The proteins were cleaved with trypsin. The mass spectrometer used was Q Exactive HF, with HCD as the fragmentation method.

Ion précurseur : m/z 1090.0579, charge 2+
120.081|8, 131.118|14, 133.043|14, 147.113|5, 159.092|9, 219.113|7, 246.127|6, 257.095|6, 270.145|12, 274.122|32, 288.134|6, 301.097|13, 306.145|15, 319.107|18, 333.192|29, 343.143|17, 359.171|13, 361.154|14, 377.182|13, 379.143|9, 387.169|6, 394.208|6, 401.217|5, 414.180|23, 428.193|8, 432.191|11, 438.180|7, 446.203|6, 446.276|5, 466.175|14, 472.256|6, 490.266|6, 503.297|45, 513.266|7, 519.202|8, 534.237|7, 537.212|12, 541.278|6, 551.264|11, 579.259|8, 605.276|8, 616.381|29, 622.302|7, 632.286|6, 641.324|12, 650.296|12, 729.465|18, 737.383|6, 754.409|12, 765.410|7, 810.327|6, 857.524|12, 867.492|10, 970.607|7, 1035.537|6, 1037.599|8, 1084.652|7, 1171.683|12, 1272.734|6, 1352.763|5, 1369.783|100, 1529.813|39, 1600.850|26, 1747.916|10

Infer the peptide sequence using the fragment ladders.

The precursor sits at m/z 1090.0579 with charge 2+, so the neutral mass is 2178.101 Da.

y-ion series, C-terminus onward, starting at 19.018 (water plus a proton):
y1 147.113: +128.095 = K
y2 333.192: +186.079 = W
y3 446.276: +113.084 = L/I
y4 503.297: +57.021 = G
y5 616.381: +113.084 = L/I
y6 729.465: +113.084 = L/I
y7 857.524: +128.059 = Q
y8 970.607: +113.083 = L/I
y9 1084.652: +114.045 = N
y10 1171.683: +87.031 = S
y11 1272.734: +101.051 = T
y12 1369.783: +97.049 = P
y13 1529.813: +160.030 = C(+57.02)
y14 1600.850: +71.037 = A
y15 1747.916: +147.066 = F
Difference between MH+ and the last y ion: 431.19 = an open gap

b ions read from the N-terminal end; the starting point is a proton (1.007):
b2 274.122: +273.115 = possibly C(+57.02) + L/I, or S + W (order not shown)
b3 361.154: +87.032 = S
b4 432.191: +71.037 = A
b5 579.259: +147.068 = F
b6 650.296: +71.037 = A
b7 810.327: +160.031 = C(+57.02)

These singly charged ions give only part of the sequence: {273.115}SAFAC[+57.0215]PTSNLQLLGLWK. Any L could be I.

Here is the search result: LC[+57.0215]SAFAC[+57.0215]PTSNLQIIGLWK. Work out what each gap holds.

The gap of 273.115 is LC[+57.0215], calculated 273.115.
Peptide mass: 2178.097 Da (calculated).

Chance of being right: 99%
Interpreted peaks:
147.11,y1
333.19,y2
446.28,y3
503.30,y4
616.38,y5
729.47,y6
857.52,y7
970.61,y8
1084.65,y9
1171.68,y10
1272.73,y11
1369.78,y12
1529.81,y13
765.41,y13 2+
1600.85,y14
1747.92,y15
274.12,b2
361.15,b3
432.19,b4
579.26,b5
650.30,b6
810.33,b7
1352.76,y12-NH3
343.14,b3-H2O
414.18,b4-H2O
632.29,b6-H2O
246.13,a2
551.26,a5
622.30,a6
219.11,internal-AF
288.13,internal-SAF-H2O
301.10,internal-C[+57.0215]SA-H2O
306.15,internal-SAF
319.11,internal-C[+57.0215]SA
377.18,internal-SAFA
379.14,internal-FAC[+57.0215]
466.18,internal-C[+57.0215]SAF
513.27,internal-PTSNL
641.32,internal-PTSNLQ
120.08,imm F
133.04,imm C(cam)
159.09,imm W